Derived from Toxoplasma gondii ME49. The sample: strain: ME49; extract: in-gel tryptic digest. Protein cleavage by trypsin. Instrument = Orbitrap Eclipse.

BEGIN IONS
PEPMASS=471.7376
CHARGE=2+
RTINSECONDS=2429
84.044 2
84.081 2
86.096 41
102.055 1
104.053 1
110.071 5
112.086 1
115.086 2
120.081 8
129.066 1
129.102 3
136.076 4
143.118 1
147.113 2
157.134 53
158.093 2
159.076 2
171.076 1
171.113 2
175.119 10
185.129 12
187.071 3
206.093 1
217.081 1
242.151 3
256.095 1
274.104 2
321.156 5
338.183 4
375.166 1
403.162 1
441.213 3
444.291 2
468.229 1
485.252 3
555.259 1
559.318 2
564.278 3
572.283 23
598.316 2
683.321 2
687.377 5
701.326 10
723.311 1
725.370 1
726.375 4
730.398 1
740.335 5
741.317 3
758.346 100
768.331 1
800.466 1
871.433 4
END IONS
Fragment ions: 84.044 (immonium E-H2O), 86.096 (immonium L/I), 102.055 (immonium E), 112.086 (immonium R-NH3), 120.081 (immonium F), 136.076 (immonium Y), 143.118 (int LG-CO), 157.134 (a2), 158.093 (y1-NH3), 159.076 (int GE-CO), 171.113 (int LG), 175.119 (y1), 185.129 (b2), 187.071 (int GE), 217.081 (int ES), 242.151 (b3), 256.095 (int GES-H2O), 274.104 (int GES), 321.156 (y2-NH3), 338.183 (y2), 468.229 (y3-NH3), 485.252 (y3), 555.259 (y4-NH3), 572.283 (y4), 683.321 (y5-H2O), 701.326 (y5), 740.335 (y6-H2O), 741.317 (y6-NH3), 758.346 (y6), 871.433 (y7)
Best match: ALGESFYR
How sure: 99%
Modifications: none | Molecular formula: C43H63N11O13 | Precursor mass error: -0.0 ppm | Share of listed intensity explained: 87% | Bond coverage: 7 of 7 | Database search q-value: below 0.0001 | Source protein: Transmembrane protein (TGME49_246580, A0A125YJ87) | Species: Toxoplasma gondii | Neutral mass: 941.461 Da | Order not shown by the fragments: none